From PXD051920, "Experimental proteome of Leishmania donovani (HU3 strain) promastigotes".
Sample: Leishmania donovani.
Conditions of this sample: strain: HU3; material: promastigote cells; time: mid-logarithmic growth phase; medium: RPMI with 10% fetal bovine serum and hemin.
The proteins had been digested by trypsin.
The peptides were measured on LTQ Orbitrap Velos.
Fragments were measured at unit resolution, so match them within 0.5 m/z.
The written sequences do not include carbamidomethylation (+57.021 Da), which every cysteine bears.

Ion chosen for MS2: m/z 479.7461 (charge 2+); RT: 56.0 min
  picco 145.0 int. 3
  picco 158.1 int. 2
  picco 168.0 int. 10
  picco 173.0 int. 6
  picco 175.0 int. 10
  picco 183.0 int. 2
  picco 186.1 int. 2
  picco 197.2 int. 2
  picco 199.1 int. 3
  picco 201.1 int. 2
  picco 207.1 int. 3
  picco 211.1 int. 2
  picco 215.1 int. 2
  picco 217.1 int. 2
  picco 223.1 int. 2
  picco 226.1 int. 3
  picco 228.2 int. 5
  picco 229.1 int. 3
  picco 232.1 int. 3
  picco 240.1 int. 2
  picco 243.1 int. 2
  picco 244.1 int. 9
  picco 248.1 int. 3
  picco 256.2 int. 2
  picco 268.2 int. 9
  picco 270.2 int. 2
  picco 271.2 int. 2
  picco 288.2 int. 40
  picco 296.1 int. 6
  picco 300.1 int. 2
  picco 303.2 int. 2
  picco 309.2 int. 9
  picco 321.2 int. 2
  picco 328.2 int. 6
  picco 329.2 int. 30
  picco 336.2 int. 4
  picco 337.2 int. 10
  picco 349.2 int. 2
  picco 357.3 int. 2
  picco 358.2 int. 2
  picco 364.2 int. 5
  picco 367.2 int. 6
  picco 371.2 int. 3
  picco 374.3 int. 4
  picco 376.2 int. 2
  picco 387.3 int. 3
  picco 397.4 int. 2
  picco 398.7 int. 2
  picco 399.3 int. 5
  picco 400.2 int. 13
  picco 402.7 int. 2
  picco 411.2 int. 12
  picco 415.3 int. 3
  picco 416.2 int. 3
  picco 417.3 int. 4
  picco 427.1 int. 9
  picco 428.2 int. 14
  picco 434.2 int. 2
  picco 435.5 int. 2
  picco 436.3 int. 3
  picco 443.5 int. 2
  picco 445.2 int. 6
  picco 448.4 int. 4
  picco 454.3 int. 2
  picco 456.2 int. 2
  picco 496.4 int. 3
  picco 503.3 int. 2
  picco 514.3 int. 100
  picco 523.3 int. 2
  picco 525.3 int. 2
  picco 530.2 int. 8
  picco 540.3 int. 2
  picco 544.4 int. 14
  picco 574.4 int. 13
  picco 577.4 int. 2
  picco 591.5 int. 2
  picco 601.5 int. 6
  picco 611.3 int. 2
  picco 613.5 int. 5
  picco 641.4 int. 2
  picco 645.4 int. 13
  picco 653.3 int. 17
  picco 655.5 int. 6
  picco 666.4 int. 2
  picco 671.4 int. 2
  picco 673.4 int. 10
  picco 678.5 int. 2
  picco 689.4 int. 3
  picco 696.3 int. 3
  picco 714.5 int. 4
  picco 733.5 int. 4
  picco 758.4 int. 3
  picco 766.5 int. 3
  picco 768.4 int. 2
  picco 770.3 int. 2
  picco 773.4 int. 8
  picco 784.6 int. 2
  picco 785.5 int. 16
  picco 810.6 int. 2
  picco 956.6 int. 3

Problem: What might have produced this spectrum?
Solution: QGCVPELR - very high, 99%

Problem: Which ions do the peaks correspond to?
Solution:
ion	m/z
y4	514.3
y2	288.2
b3-NH3	329.2
b6-H2O	653.3
b4-NH3	428.2
y3-NH3	400.2
b2-H2O	168.0
y1	175.0
b4-H2O	427.1
y6	773.4
b4	445.2
y3-H2O	399.3
y3	417.3
y4-H2O	496.4
b2	186.1
b6	671.4